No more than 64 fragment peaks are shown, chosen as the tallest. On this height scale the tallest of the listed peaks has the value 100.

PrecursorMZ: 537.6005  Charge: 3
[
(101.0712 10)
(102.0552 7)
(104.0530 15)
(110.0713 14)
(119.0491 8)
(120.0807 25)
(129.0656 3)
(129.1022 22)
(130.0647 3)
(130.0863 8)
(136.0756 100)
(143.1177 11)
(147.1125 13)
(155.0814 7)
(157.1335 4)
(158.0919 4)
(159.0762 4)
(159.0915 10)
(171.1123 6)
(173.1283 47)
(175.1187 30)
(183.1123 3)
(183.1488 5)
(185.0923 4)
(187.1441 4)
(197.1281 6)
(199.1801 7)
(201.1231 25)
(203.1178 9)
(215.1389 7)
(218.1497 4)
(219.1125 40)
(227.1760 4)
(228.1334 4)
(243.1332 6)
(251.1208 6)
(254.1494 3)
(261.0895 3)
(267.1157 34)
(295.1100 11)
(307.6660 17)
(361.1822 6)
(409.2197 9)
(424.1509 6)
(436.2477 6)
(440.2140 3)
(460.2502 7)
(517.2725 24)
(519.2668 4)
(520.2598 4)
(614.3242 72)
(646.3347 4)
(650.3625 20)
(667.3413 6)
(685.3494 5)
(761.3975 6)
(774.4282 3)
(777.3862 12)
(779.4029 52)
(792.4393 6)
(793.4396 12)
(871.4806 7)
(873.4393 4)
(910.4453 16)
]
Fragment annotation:
| m/z | ion |
|---|---|
| 175.1187 | y1 +R |
| 361.1822 | y3 +AD |
| 460.2502 | y4 +V |
| 517.2725 | y5 +G |
| 614.3242 | y6 +P |
| 307.6660 | y6²⁺ |
| 761.3975 | y7 +F |
| 201.1231 | b2 +TV |
| 158.0919 | y1-NH3 |
| 183.1123 | b2-H2O |
| 685.3494 | b8-H2O |
| 173.1283 | a2 |
| 228.1334 | int. GVA |
| 254.1494 | int. PGV |
| 440.2140 | int. PGVAD |
| 104.0530 | imm M |
| 120.0807 | imm F |
Top candidate: TVLSGGSTM[Oxidation]FPGVADR (probable, 90%)
Calculated mass: 1609.7770 Da
Mass error: +1.7 ppm
Intensity explained: 35%
Bond coverage: 7 of 15
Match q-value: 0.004
Precursor neutral mass: 1609.780 Da
Residues the ladder does not order: T1-V2, L3-M9, A14-D15

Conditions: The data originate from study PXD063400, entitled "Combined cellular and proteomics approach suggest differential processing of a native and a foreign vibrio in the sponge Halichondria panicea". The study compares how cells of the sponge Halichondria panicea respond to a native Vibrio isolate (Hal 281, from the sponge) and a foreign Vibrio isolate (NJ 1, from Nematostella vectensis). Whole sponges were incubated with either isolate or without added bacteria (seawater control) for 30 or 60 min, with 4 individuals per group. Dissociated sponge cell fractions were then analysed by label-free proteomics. Sample conditions: organism: Halichondria panicea; material: dissociated sponge cells. Peptides were produced with trypsin as the protease. Measured on Q Exactive Plus (HCD).